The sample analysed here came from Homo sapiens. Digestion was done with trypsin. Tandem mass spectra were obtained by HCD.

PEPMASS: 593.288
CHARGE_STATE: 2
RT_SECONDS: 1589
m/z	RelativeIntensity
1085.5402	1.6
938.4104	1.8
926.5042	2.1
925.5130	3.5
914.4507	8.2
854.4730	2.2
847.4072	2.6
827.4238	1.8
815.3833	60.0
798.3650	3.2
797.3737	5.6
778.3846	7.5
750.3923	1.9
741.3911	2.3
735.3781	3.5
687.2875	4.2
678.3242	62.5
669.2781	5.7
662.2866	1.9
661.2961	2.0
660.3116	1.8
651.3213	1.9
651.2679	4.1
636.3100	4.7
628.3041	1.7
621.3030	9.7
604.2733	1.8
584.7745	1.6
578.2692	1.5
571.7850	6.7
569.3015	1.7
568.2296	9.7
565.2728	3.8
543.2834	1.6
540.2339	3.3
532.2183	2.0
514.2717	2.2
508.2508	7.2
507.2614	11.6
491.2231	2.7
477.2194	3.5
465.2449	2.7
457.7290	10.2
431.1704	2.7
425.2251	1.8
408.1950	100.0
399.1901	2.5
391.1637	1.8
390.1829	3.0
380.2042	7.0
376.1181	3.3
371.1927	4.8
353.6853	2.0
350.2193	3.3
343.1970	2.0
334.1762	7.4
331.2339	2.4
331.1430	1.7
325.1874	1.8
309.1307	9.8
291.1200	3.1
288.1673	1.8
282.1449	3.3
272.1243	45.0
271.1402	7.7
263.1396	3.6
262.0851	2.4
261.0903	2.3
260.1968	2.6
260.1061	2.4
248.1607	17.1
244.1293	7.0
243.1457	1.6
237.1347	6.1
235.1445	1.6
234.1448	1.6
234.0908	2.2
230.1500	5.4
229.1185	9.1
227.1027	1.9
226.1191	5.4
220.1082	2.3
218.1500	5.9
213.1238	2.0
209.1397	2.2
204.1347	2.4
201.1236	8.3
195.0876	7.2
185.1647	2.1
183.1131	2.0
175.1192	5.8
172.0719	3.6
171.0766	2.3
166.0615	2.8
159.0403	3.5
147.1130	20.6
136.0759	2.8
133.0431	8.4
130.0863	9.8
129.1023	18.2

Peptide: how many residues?
It contains 10 residues.

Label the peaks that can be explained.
{"147.11": "y(1)", "248.16": "y(2)", "408.20": "y(3)", "507.26": "y(4)", "621.30": "y(5)", "678.32": "y(6)", "815.38": "y(7)", "914.45": "y(8)", "457.73": "y(8)²⁺", "514.27": "y(9)²⁺", "159.04": "b(1)", "272.12": "b(2)", "371.19": "b(3)", "508.25": "b(4)", "565.27": "b(5)", "778.38": "b(7)", "938.41": "b(8)", "129.10": "y(1)-H2O", "130.09": "y(1)-NH3", "230.15": "y(2)-H2O", "390.18": "y(3)-H2O", "391.16": "y(3)-NH3", "604.27": "y(5)-NH3", "660.31": "y(6)-H2O", "797.37": "y(7)-H2O", "399.19": "y(7)-H2O²⁺", "662.29": "b(6)-NH3", "244.13": "a(2)", "343.20": "a(3)", "750.39": "a(7)", "584.77": "prec-NH3²⁺", "172.07": "GN internal", "195.09": "HG internal", "209.14": "VH-CO internal", "234.09": "C[Carbamidomethyl]T-CO internal", "237.13": "VH internal", "260.11": "VC[Carbamidomethyl] internal", "262.09": "C[Carbamidomethyl]T internal", "271.14": "GNV internal", "309.13": "HGN internal", "350.22": "LVH internal", "431.17": "GNVC[Carbamidomethyl] internal", "133.04": "imm C(cam)"}

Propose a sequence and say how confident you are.
[Carbamyl]-DLVHGNVC[Carbamidomethyl]TK (confidence 99%)

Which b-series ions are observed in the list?
b1, b2, b3, b4, b5, b7 and b8.

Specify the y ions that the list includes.
y1, y2, y3, y4, y5, y6, y7, y8 and y9.

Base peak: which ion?
m/z 408.1950: y(3), the last 3 residues (CTK), charge 1+.

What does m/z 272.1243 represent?
What appears at m/z 272.1243 is b(2), namely the first 2 residues (DL), charge 1+.